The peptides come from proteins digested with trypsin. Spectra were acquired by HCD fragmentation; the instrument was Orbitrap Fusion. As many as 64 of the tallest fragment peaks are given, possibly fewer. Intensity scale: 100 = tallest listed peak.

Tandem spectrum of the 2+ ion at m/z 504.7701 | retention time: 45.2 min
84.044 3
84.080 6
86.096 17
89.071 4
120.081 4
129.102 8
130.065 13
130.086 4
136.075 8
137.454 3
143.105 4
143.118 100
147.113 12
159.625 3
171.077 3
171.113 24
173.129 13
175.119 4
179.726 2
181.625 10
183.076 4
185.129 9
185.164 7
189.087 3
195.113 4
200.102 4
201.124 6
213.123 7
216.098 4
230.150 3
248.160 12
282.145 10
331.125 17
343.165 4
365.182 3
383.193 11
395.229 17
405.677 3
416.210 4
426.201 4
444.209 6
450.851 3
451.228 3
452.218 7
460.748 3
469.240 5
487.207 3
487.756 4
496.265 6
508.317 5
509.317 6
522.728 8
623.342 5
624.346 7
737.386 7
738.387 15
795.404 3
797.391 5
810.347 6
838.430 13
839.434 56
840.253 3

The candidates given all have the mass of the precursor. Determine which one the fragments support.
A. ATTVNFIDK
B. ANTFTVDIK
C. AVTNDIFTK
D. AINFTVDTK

Which one? C, AVTNDIFTK. For the b and y ions, the match counts are 1 for A, 1 for B, 8 for C and 3 for D.

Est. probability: 99%
Annotation: 147.113 = y1, 248.160 = y2, 395.229 = y3, 508.317 = y4, 623.342 = y5, 737.386 = y6, 838.430 = y7, 171.113 = b2, 129.102 = y1-H2O, 130.086 = y1-NH3, 230.150 = y2-H2O, 143.118 = a2, 173.129 = internal-VT-CO, 201.124 = internal-VT, 216.098 = internal-TN, 331.125 = internal-TND, 444.209 = internal-TNDI, 84.080 = immonium K-NH3, 86.096 = immonium L/I, 120.081 = immonium F